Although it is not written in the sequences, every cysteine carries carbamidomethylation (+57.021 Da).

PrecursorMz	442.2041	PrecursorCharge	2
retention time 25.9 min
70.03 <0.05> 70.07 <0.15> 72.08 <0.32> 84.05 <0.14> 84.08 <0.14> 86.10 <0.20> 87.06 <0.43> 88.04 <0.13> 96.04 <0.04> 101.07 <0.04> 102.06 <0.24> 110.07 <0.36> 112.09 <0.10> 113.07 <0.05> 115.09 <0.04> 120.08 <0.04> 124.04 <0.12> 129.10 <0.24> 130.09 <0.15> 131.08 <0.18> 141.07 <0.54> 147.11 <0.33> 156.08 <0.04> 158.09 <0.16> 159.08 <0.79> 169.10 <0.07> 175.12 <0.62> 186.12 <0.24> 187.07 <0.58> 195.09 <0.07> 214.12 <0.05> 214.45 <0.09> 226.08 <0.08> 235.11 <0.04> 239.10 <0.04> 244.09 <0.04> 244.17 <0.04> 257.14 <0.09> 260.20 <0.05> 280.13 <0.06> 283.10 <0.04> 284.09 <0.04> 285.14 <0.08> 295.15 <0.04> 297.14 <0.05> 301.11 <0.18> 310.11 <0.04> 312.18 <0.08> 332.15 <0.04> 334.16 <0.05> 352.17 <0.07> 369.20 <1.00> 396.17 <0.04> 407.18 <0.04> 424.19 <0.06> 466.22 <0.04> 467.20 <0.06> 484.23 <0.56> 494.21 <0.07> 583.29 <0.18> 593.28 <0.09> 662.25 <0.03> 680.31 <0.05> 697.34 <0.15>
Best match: GENVDGHR
Confidence: very strong
Other candidates: nothing close
PTMs: none; Calculated mass: 882.3944 Da; Precursor mass error: -0.8 ppm; Backbone bonds with an ion: 6 of 7; Neutral mass: 882.394 Da; Residues the ladder does not order: G1-E2
Matched peaks: [(72.08, "imm. V"), (84.05, "imm. E-H2O"), (87.06, "imm. N"), (88.04, "imm. D"), (102.06, "imm. E"), (110.07, "imm. H"), (112.09, "imm. R-NH3"), (158.09, "y1-NH3"), (159.08, "a2"), (175.12, "y1"), (186.12, "NV-CO internal"), (187.07, "b2"), (195.09, "GH internal"), (214.12, "NV internal"), (226.08, "EN-H2O internal"), (244.09, "EN internal"), (283.10, "b3-H2O"), (284.09, "b3-NH3"), (295.15, "y2-NH3"), (301.11, "b3"), (310.11, "DGH internal"), (312.18, "y2"), (352.17, "y3-NH3"), (369.20, "y3"), (466.22, "y4-H2O"), (467.20, "y4-NH3"), (484.23, "y4"), (583.29, "y5"), (680.31, "y6-NH3"), (697.34, "y6")]

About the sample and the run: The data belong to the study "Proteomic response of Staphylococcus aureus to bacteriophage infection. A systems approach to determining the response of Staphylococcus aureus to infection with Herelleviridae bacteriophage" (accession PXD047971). Source species: Staphylococcus aureus. Peptides were produced with trypsin as the protease. MS instrument: Q Exactive HF.